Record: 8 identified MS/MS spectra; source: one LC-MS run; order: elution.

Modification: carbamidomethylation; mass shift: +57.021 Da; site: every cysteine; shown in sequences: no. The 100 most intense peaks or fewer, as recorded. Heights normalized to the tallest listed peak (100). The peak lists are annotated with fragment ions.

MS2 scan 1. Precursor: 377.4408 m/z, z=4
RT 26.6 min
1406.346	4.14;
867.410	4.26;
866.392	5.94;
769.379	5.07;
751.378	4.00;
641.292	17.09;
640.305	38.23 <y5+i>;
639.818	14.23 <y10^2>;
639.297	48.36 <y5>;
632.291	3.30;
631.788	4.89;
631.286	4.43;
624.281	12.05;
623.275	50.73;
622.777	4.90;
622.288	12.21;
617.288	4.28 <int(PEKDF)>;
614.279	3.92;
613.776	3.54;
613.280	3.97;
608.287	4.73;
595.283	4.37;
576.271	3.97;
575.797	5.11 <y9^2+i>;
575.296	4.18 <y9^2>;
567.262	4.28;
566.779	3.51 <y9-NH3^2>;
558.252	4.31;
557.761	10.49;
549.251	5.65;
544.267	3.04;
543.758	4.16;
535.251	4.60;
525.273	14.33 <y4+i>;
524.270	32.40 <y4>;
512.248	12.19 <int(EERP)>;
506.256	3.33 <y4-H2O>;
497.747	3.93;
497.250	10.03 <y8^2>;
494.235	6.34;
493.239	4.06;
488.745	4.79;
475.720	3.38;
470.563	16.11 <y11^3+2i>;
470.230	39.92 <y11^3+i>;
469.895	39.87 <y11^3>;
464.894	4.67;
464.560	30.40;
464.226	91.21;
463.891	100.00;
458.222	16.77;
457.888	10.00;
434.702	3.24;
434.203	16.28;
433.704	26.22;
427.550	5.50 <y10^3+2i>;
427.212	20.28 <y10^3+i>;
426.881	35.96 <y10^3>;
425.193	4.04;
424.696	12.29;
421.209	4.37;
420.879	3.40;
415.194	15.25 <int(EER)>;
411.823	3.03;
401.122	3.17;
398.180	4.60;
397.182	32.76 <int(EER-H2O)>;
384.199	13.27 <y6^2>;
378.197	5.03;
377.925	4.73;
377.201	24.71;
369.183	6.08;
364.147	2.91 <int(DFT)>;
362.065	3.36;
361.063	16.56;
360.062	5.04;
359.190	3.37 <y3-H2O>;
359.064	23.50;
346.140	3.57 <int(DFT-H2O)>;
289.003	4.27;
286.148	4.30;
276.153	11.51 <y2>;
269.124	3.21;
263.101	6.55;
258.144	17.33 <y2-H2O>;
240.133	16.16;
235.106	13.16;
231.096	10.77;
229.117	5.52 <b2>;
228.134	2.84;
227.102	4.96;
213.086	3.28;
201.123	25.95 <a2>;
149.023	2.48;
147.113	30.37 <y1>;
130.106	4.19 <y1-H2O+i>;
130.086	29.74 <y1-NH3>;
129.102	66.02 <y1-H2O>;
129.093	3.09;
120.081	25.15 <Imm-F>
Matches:
* VEERPEKDFTEK - 0.99

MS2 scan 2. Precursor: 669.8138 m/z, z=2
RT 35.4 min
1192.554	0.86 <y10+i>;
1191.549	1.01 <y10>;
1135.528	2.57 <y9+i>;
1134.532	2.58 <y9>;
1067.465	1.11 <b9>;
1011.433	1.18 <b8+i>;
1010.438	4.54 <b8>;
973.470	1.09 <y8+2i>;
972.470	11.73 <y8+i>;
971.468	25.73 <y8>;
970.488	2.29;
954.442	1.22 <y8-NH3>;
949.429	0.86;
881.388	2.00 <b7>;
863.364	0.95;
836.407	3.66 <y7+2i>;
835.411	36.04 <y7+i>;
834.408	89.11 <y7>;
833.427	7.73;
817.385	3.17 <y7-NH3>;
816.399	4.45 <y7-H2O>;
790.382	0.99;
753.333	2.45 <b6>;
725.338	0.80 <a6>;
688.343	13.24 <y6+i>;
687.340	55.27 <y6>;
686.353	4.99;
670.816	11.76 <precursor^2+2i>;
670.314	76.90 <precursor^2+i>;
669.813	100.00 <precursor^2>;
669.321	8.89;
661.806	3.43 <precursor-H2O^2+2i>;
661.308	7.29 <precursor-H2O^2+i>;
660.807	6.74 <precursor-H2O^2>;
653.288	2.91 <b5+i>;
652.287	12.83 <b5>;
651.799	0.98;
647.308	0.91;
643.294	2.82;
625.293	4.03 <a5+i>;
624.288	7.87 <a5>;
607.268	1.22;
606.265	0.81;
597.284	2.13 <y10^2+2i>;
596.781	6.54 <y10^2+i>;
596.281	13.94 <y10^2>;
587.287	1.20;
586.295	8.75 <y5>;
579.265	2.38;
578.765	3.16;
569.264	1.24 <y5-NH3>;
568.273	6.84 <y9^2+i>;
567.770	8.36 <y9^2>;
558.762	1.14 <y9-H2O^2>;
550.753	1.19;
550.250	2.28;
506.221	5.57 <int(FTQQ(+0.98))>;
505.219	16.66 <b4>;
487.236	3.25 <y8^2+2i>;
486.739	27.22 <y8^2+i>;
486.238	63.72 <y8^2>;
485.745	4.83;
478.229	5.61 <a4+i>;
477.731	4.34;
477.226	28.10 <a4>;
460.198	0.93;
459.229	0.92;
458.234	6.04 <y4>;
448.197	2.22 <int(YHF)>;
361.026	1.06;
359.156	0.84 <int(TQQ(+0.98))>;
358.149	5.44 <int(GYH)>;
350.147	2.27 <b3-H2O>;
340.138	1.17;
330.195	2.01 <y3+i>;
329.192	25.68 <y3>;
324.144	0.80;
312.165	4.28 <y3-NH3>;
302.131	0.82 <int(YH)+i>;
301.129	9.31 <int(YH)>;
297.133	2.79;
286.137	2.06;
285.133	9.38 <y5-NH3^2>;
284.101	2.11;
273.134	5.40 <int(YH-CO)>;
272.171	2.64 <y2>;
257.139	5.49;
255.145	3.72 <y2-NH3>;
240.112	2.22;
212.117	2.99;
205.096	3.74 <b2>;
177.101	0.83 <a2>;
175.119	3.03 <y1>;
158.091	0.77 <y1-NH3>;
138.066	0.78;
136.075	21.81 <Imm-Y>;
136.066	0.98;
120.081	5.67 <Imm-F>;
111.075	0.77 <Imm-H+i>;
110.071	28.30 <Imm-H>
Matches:
* FGYHFTQQ(+0.98)GPR - 0.99

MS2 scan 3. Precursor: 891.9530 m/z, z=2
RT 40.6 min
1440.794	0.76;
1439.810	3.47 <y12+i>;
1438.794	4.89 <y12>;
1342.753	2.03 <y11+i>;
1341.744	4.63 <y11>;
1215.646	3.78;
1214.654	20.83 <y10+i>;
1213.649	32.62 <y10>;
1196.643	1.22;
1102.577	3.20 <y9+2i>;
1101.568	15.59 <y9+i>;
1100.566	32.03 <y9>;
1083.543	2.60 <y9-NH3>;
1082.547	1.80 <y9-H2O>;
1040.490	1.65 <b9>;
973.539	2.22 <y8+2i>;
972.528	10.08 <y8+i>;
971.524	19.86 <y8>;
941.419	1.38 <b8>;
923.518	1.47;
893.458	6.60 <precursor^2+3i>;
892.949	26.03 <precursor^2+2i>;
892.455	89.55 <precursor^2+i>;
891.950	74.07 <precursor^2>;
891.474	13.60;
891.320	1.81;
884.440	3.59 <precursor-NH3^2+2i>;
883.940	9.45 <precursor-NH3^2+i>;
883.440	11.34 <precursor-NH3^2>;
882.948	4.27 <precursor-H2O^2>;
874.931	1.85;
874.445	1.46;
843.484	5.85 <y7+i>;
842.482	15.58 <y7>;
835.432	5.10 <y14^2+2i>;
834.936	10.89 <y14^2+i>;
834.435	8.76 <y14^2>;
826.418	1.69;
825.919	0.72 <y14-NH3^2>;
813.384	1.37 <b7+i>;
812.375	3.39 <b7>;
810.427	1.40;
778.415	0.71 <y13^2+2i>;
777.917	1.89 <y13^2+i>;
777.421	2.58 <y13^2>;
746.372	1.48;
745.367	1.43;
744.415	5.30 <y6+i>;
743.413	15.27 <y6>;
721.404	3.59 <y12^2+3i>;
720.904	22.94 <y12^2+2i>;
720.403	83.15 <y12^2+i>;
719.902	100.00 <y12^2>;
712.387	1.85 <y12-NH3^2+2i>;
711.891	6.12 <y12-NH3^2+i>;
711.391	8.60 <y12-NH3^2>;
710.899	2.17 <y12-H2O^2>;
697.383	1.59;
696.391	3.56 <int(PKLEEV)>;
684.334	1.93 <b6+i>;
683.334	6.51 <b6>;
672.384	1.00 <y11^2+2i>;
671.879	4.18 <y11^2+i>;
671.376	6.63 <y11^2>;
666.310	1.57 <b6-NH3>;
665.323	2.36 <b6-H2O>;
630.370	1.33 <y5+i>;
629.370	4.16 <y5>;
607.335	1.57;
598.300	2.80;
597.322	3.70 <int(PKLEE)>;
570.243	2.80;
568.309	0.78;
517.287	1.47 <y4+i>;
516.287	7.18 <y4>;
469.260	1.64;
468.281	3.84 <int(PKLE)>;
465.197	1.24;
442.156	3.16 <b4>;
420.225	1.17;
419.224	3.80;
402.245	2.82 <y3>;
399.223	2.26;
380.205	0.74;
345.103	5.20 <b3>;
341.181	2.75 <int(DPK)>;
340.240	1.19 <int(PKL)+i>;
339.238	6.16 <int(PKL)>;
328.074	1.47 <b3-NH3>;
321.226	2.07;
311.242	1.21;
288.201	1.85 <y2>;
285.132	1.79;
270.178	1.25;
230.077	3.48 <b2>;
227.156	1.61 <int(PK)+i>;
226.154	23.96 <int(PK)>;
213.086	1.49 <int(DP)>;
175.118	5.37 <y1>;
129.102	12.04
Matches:
* N(+0.98)NDPKLEEVNLNNIR - 0.85
* NN(+0.98)DPKLEEVNLNNIR - 0.15
These differ only in where the modification sits.

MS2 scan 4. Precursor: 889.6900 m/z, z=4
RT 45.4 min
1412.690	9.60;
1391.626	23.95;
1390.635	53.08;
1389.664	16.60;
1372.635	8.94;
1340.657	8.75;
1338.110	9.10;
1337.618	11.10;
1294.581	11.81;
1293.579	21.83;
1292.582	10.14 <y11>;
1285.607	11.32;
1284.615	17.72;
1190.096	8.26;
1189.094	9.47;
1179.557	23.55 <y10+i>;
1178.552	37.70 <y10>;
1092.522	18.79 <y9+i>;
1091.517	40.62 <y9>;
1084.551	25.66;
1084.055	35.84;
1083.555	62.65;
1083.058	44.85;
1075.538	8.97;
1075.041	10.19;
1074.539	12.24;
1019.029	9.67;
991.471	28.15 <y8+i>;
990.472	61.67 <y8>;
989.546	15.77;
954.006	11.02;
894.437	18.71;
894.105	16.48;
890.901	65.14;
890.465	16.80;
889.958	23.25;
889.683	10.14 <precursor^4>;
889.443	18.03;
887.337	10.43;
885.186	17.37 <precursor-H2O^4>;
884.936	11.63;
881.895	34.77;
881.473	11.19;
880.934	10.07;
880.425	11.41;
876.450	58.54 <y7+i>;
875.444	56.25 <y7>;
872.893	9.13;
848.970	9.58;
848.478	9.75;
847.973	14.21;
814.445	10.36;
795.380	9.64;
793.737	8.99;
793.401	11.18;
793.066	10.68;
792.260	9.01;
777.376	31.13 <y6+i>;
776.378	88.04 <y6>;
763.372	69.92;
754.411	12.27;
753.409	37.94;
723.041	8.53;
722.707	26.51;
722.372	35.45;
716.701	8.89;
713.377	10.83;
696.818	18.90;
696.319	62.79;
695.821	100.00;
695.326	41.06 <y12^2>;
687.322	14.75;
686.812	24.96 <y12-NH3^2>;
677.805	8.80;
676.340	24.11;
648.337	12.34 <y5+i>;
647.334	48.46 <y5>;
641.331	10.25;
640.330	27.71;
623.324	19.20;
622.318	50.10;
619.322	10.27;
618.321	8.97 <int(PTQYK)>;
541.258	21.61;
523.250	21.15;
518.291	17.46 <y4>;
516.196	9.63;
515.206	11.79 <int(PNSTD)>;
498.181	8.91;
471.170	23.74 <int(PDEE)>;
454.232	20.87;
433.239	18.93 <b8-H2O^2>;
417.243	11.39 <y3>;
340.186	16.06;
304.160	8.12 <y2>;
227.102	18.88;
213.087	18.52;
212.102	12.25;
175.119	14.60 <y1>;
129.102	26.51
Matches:
* (+42.01)-EGLNSVIKPTQYKPVPDEEPNSTDVEETLER - 0.90

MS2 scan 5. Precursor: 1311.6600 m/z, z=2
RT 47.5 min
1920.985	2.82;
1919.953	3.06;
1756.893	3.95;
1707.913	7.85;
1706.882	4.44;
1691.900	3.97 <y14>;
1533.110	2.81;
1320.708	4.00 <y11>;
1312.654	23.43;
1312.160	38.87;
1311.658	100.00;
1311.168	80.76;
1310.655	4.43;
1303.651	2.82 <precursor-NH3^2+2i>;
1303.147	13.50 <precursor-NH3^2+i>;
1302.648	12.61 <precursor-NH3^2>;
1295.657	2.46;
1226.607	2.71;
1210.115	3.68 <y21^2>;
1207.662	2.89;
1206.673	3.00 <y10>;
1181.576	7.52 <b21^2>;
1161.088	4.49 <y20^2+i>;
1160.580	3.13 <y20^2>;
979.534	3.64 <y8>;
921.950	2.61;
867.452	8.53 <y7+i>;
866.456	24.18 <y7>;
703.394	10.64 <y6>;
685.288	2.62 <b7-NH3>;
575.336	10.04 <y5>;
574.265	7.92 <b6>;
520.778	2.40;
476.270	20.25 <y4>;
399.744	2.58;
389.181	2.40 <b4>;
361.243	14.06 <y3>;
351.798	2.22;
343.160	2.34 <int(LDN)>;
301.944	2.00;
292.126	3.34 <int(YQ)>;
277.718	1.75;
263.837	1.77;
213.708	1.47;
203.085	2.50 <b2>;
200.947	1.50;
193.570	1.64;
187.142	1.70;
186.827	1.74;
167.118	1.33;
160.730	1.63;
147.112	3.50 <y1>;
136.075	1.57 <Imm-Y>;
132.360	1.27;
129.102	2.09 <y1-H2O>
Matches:
* AMVSNAQLDNEKNNLIYQVDTLK as its M+1 isotope - 0.90

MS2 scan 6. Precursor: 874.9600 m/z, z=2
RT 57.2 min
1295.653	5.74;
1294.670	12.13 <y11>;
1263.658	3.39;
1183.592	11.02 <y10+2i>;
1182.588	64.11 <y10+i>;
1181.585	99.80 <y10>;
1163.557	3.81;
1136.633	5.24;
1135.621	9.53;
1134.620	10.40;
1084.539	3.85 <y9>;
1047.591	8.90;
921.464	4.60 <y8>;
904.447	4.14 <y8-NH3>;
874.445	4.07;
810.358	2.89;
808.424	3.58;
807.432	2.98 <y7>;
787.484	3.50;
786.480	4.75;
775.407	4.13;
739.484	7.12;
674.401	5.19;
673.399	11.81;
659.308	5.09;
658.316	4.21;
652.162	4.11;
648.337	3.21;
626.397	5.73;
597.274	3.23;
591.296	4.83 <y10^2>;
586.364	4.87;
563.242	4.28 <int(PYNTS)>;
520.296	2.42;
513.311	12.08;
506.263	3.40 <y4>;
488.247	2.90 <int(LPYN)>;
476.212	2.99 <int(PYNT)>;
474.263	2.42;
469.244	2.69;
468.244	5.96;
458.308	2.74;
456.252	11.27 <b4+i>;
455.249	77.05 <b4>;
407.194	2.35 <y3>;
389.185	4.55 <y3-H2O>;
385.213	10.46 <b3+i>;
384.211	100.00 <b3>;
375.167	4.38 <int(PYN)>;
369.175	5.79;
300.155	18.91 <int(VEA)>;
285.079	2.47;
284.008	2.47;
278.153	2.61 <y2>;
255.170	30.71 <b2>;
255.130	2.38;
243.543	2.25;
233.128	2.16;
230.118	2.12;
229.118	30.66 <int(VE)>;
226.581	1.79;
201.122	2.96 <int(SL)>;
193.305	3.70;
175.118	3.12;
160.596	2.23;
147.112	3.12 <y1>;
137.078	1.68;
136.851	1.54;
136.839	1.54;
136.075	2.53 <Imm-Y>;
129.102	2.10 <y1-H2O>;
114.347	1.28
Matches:
* (+42.01)-LVEALPYNTSLVEMK - 0.99

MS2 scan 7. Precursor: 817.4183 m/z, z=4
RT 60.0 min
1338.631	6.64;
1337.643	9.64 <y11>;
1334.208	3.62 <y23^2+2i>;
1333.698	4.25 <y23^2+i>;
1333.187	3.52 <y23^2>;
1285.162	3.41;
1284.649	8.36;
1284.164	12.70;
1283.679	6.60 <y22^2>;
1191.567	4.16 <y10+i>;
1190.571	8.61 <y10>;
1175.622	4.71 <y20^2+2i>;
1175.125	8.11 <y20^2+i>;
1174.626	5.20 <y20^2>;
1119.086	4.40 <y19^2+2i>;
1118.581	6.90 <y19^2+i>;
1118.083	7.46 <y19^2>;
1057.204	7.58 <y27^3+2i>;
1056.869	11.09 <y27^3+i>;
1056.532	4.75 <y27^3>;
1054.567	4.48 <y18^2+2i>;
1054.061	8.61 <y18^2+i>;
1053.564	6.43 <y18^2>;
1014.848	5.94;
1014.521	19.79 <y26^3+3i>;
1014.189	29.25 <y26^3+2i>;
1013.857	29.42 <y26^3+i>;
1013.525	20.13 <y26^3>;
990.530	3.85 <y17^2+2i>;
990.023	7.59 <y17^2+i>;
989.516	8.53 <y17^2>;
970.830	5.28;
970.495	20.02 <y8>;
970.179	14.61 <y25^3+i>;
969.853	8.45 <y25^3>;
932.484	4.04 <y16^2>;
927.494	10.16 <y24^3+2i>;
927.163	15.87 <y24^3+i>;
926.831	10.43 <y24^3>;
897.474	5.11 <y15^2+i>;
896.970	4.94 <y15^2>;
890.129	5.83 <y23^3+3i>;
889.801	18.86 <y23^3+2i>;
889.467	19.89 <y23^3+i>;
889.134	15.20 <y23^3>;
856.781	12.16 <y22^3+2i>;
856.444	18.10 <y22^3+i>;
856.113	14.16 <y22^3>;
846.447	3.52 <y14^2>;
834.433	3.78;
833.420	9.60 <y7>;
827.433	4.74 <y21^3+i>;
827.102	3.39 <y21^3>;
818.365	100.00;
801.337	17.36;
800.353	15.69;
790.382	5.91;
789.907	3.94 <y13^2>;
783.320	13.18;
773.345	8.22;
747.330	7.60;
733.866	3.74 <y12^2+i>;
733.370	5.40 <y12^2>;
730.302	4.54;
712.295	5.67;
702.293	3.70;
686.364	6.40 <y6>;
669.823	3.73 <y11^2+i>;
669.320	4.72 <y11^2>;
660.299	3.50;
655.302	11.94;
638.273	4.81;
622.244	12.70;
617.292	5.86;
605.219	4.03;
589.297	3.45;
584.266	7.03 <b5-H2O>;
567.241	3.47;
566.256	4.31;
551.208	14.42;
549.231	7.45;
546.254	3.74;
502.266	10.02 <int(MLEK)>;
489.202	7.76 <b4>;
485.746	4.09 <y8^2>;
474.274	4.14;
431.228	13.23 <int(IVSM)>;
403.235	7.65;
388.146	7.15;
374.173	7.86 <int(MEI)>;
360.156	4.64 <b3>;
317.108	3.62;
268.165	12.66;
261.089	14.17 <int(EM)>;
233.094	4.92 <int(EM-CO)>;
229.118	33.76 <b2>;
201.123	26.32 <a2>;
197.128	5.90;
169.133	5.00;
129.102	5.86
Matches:
* VEMEIVSMLEKNATLLKFGYHFTQQGPR - 0.99

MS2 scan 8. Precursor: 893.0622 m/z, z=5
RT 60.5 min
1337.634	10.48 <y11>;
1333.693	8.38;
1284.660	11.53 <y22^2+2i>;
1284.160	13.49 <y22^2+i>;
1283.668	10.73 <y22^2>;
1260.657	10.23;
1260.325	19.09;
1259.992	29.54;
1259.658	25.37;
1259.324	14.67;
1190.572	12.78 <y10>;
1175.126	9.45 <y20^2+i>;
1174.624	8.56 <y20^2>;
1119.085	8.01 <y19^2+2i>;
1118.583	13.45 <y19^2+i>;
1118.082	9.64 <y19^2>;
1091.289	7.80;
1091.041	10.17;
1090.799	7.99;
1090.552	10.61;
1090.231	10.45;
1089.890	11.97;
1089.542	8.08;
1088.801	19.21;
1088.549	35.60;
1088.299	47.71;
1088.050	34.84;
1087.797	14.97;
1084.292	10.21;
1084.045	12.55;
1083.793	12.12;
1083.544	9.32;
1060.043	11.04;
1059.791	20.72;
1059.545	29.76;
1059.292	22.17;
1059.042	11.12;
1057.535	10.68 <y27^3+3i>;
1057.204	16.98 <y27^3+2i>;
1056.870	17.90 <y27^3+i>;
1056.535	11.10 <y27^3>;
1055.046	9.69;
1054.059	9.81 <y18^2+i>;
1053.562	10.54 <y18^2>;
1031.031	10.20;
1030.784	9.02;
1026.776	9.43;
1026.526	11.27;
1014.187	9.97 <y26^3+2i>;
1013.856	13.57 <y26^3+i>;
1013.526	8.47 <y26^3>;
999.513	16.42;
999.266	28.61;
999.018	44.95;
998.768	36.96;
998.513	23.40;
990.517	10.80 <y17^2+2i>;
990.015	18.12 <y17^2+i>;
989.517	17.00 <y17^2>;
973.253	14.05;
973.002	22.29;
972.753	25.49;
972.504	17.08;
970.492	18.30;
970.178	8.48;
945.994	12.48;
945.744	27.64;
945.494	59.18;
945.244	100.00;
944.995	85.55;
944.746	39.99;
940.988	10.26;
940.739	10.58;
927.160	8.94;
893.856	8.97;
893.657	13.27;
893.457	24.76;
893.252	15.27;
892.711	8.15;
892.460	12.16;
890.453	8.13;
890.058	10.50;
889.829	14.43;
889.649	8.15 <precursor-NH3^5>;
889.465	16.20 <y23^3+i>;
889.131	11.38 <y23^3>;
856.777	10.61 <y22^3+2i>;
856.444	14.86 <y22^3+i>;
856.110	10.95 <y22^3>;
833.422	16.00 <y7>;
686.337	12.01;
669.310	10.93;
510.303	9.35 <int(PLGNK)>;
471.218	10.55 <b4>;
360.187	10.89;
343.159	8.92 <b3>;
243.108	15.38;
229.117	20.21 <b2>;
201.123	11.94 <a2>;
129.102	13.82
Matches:
* IDNQSQPLGNKVEMEIVSMLEKNATLLKFGYHFTQQGPR - 0.99

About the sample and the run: Biological source: Homo sapiens. Enzyme used for proteolysis: trypsin. Fragmented by HCD.